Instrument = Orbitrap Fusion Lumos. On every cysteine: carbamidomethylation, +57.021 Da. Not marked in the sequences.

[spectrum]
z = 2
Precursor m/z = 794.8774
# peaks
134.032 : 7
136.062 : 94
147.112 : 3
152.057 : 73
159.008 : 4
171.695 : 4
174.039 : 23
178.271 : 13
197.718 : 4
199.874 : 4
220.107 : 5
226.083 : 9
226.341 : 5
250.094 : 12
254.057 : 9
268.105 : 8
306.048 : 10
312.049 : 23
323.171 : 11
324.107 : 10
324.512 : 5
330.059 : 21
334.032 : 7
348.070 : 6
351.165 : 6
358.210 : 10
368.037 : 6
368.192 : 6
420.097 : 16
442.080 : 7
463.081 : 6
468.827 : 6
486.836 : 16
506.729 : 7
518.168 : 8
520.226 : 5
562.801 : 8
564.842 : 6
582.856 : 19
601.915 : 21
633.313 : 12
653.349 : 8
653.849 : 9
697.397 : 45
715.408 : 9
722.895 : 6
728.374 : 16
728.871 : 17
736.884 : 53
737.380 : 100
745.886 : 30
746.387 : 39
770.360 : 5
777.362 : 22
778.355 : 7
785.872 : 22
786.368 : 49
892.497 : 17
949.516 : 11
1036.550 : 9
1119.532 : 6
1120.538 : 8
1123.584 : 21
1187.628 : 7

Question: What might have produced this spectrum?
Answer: QGS[+79.9663]ISSGPPPRSPNK (fairly confident)

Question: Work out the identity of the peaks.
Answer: [(786.368, "prec-NH3^2+"), (746.387, "prec-H3PO4^2+ M+1"), (745.886, "prec-H3PO4^2+"), (785.872, "prec-H2O^2+"), (1123.584, "y11"), (892.497, "y8"), (949.516, "y9"), (358.210, "y3"), (653.849, "y13-H3PO4^2+ M+1"), (1036.550, "y10"), (653.349, "y13-H3PO4^2+"), (368.192, "b4-H3PO4"), (147.112, "y1")]

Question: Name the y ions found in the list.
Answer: y1, y3, y8, y9, y10 and y11.

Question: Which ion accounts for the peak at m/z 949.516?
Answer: Assignment for m/z 949.516: y9, i.e. the last 9 residues (GPPPRSPNK), charge 1+.

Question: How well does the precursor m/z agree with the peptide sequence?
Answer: theoretical_mz=794.8776; error=-0.2 ppm.